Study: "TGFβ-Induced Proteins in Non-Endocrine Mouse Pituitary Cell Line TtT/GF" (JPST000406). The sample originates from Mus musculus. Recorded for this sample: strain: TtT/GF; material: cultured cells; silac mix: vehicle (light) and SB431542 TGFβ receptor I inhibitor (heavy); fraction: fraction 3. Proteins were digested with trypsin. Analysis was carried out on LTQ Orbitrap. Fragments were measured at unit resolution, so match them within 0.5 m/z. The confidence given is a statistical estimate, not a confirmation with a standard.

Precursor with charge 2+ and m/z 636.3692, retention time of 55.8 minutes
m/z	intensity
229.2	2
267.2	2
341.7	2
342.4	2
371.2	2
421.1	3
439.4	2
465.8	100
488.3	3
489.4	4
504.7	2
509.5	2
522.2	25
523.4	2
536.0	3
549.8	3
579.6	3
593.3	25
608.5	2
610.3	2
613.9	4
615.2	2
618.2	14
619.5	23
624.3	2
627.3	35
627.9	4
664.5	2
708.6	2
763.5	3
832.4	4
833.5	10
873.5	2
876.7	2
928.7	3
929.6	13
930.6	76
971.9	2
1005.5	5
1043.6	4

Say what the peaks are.
y2 = 267.2; y5 = 608.5; y8 = 833.5; y9 = 930.6; y9^2+ = 465.8; y10 = 1043.6; y10^2+ = 522.2; b2 = 229.2; b3 = 342.4; b4 = 439.4; b6 = 593.3; b7 = 664.5; b8 = 763.5; b9 = 876.7; b10 = 1005.5; b4-H2O = 421.1; precursor-H2O^2+ = 627.3

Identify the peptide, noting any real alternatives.
1. IDIPPGAVLENK[+6.0201] 99%

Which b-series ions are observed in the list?
b2, b3, b4, b6, b7, b8, b9 and b10.

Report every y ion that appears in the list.
y2, y5, y8, y9 and y10.

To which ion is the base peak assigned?
Assignment for m/z 465.8: y9^2+, i.e. the last 9 residues (PPGAVLENK), charge 2+.

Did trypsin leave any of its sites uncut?
Missed sites: 0.